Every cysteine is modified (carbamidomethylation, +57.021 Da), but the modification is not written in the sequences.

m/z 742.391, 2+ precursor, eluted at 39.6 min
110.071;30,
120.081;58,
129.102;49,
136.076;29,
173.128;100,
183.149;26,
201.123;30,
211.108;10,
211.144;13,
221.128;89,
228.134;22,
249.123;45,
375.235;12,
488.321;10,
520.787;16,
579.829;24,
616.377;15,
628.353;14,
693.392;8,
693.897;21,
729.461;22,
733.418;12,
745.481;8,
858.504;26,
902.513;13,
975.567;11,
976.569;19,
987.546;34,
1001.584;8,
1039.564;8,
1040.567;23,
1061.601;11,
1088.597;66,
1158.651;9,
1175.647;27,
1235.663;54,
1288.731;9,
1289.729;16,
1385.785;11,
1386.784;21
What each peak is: y3 +SIR 375.235 | y4 +L 488.321 | y5 +Q 616.377 | y6 +L 729.461 | y7 +E 858.504 | y8 +E 987.546 | y9 +T 1088.597 | y10 +F 1235.663 | b2 +TF 249.123 | a2 221.128 | int. LS-CO 173.128 | int. LS 201.123 | immonium F 120.081
Top hit: TFFTEELQLSIR
P(correct): 99%
Formula: C68H106N16O21 | Explained intensity: 55% | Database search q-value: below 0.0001 | Organism: Homo sapiens | Measured neutral mass: 1482.767 Da

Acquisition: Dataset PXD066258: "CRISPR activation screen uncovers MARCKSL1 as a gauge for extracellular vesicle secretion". Species of origin: Homo sapiens. Cleaved with trypsin. Ion dissociation was performed by HCD.